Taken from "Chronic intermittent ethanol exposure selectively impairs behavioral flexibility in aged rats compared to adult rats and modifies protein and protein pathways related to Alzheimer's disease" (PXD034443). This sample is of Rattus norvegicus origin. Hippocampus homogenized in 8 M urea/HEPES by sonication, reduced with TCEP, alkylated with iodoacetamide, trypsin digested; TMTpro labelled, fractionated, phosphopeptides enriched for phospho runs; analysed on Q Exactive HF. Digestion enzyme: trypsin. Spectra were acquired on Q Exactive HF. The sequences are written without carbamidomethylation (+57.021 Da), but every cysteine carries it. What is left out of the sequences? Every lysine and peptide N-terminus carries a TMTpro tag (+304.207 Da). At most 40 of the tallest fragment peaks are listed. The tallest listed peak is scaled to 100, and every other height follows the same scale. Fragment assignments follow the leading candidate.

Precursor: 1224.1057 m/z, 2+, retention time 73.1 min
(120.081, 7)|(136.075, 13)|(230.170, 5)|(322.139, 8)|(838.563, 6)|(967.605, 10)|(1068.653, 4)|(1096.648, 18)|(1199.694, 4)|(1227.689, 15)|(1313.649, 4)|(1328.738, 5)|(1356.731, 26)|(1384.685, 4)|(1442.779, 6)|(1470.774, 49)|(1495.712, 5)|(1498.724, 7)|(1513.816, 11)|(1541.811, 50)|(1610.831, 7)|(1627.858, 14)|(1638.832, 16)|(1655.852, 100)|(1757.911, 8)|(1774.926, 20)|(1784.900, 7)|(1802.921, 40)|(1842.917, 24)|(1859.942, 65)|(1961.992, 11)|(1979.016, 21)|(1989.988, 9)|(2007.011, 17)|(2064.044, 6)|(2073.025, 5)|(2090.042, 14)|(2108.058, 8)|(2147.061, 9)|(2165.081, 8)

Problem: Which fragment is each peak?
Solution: 838.563 is b2, 967.605 is b3, 1096.648 is b4, 1227.689 is b5, 1356.731 is b6, 1470.774 is b7, 1541.811 is b8, 1655.852 is b9, 1802.921 is b10, 1859.942 is b11, 2007.011 is b12, 2108.058 is b13, 2165.081 is b14, 322.139 is y3-H2O, 1638.832 is b9-NH3, 1784.900 is b10-H2O, 1842.917 is b11-NH3, 1989.988 is b12-NH3, 2090.042 is b13-H2O, 2147.061 is b14-H2O, 1068.653 is a4, 1199.694 is a5, 1328.738 is a6, 1442.779 is a7, 1513.816 is a8, 1627.858 is a9, 1774.926 is a10, 1979.016 is a12, 120.081 is imm F, 136.075 is imm Y

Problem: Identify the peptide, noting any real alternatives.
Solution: TKEEMENANFGFTGYT [99%]

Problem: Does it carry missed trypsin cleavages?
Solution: 1 missed, following K2.